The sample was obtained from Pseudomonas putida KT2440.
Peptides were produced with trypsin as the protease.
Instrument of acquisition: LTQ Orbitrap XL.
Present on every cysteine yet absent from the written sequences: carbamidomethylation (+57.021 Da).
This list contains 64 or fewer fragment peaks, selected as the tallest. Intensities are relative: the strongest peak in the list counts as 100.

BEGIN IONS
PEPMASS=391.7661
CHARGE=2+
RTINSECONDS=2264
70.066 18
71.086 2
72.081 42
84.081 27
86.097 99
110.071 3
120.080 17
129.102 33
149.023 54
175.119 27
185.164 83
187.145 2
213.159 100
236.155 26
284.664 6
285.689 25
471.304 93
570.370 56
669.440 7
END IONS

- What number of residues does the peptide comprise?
  Number of residues: 7.

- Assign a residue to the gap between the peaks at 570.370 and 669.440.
  Between the peaks lies a gap of 99.070, matching valine (V), for which the residue mass is 99.068.

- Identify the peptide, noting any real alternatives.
  IVVPAKR
Probability correct: 0.95
Alternative assignments: none close

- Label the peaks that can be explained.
  70.066 imm. P | 72.081 imm. V | 84.081 imm. K-NH3 | 86.097 imm. L/I | 175.119 y1 | 185.164 a2 | 213.159 b2 | 236.155 y4++ | 285.689 y5++ | 471.304 y4 | 570.370 y5 | 669.440 y6

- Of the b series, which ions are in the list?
  b2.

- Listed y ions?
  y1, y4, y5 and y6.